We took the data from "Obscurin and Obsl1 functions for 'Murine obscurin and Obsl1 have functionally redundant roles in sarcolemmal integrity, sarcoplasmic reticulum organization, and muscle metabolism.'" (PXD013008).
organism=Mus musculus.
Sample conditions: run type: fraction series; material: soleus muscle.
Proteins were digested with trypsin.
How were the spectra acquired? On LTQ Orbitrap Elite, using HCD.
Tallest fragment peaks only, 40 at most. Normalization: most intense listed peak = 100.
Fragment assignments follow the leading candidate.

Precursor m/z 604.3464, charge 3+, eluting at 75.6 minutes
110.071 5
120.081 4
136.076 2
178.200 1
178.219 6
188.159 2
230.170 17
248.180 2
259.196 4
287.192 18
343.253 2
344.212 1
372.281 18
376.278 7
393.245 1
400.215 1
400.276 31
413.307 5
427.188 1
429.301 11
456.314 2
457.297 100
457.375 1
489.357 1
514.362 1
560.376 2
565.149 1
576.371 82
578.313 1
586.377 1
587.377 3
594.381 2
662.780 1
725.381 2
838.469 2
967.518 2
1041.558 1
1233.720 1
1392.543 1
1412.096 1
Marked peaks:
376.28: y1
594.38: y3
1233.72: y8
287.19: b1
578.31: b4
725.38: b5
838.47: b6
576.37: y3-H2O
259.20: a1
110.07: imm. H
120.08: imm. F
136.08: imm. Y
230.17: intact tag
Proposed peptide: [+229.1629]-GAGYFLEHLAFK[+229.1629]
ID confidence: probable, 90%
Runners-up: none in contention
Mods: a TMT 6/10/11-plex tag on the N-terminus and a TMT 6/10/11-plex tag on K12 | Theoretical neutral mass: 1810.0183 Da | Error: -0.5 ppm | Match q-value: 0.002 | Species: Mus musculus | Precursor neutral mass: 1810.017 Da